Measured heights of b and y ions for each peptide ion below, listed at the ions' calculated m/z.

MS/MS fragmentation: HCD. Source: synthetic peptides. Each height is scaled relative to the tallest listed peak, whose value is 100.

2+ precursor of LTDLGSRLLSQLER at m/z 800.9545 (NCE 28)
636.375;100 y11 2+
175.119;22 y1
1426.790;12 b13
693.889;5 y12 2+
632.336;5 y5
858.504;5 y7
330.166;4 b3
745.420;4 y6
743.405;3 b7
969.573;3 b9
304.162;2 y2
1184.663;2 b11
579.833;2 y10 2+
1297.747;2 b12
215.139;2 b2
443.250;1 b4
592.835;1 b11 2+
417.246;1 y3

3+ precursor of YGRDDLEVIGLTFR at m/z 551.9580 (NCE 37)
593.341;100 y5
849.374;71 b7
706.425;34 y6
607.247;25 b5
948.442;20 b8
720.331;14 b6
536.319;13 y4
423.235;13 y3
175.119;11 y1
805.493;8 y7
322.187;5 y2
304.127;3 b5 2+
425.190;2 b7 2+
492.220;2 b4
1118.548;2 b10
377.193;1 b3
934.536;1 y8
360.669;1 b6 2+
353.716;1 y6 2+
745.902;1 y13 2+
474.725;1 b8 2+
221.092;1 b2
1061.526;1 b9
268.663;1 y4 2+

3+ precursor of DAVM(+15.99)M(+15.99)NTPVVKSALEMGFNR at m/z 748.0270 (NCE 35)
1024.488;100 y9
175.119;96 y1
187.071;94 b2
753.335;80 y6
724.390;75 y13 2+
624.292;75 y5
866.419;63 y7
286.140;62 b3
493.252;59 y4
576.795;49 y10 2+
937.456;43 y8
1152.583;40 y10
433.175;24 b4
905.453;24 y16 2+
774.914;24 y14 2+
1251.651;22 y11
626.329;21 y11 2+
831.935;19 y15 2+
1447.773;12 y13
978.971;9 y17 2+
289.162;9 y2
653.312;9 b12 2+
436.230;7 y3

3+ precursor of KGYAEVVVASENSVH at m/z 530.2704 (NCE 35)
156.077;100 y1
648.335;79 b6
747.404;71 b7
743.332;43 y7
672.295;33 y6
549.267;29 b5
456.220;18 y4
846.472;18 b8
842.400;13 y8
255.145;12 y2
585.263;10 y5
342.177;7 y3
420.224;6 b4
336.651;4 y6 2+
374.205;3 b7 2+
349.187;3 b3

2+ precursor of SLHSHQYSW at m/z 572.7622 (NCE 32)
292.129;100 y2
205.097;89 y1
690.332;78 b6
345.670;68 b6 2+
562.273;38 b5
470.717;33 b8 2+
853.395;31 b7
427.201;31 b7 2+
338.182;27 b3
472.704;16 y7 2+
425.214;16 b4
944.401;15 y7
940.427;14 b8
807.342;12 y6
201.123;9 b2
455.193;8 y3
720.310;6 y5
281.640;3 b5 2+
583.251;3 y4
529.246;2 y8 2+